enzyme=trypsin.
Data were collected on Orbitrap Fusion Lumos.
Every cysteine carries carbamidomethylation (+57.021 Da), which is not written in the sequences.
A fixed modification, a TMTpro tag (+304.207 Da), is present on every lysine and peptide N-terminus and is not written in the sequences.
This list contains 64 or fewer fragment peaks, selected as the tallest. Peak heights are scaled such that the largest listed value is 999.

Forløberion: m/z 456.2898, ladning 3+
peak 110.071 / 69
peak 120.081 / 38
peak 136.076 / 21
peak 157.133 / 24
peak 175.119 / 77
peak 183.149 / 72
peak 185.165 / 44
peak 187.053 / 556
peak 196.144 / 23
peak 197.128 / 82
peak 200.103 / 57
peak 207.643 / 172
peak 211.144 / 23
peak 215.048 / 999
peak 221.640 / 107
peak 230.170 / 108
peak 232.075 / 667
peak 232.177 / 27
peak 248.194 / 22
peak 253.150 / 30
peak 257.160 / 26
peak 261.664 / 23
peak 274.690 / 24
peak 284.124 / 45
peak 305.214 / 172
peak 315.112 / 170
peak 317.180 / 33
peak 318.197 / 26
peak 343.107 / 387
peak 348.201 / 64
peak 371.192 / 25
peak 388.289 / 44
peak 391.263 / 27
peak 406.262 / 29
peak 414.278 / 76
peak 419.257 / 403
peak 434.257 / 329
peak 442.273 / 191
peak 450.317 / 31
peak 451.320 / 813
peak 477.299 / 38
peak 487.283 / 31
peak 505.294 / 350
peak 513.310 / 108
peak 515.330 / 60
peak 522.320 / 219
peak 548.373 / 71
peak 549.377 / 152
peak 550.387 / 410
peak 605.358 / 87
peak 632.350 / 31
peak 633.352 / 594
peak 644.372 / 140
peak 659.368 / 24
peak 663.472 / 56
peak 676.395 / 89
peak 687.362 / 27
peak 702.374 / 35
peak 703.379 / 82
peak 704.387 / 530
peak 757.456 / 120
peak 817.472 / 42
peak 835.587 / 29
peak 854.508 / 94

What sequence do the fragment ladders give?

Precursor m/z 456.2898, charge 3+, neutral mass 1365.848 Da.

y series, C-terminal end first, starting from the mass of water plus a proton (19.018):
y1 451.320: +432.302 = K(+304.21)
y2 550.387: +99.067 = V
y3 663.472: +113.085 = L/I
The gap from the last y ion to the whole peptide (MH+) is 703.38, which corresponds to unidentified residues

The b ions, taken from the N-terminus, build up from a proton (1.007):
b1 434.257: +433.250 = E with the terminal +304.21
b2 505.294: +71.037 = A
b3 633.352: +128.058 = Q
b4 704.387: +71.035 = A
b5 817.472: +113.085 = L/I
From the last b ion to the whole peptide (MH+, less water): 531.37 = possibly K(+304.21) + V

The matching peptide is EAQALVK; 1365.848 Da is its calculated mass. The steps do not tell L from I, so the letters chosen there are not shown by the ladders.

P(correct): 0.99
Fragment annotation: 305.214 [intact tag], 406.262 [a1], 434.257 [b1], 451.320 [y1], 477.299 [a2], 487.283 [b2-H2O], 505.294 [b2], 550.387 [y2], 605.358 [a3], 633.352 [b3], 663.472 [y3], 676.395 [a4], 687.362 [b4-NH3], 704.387 [b4], 817.472 [b5]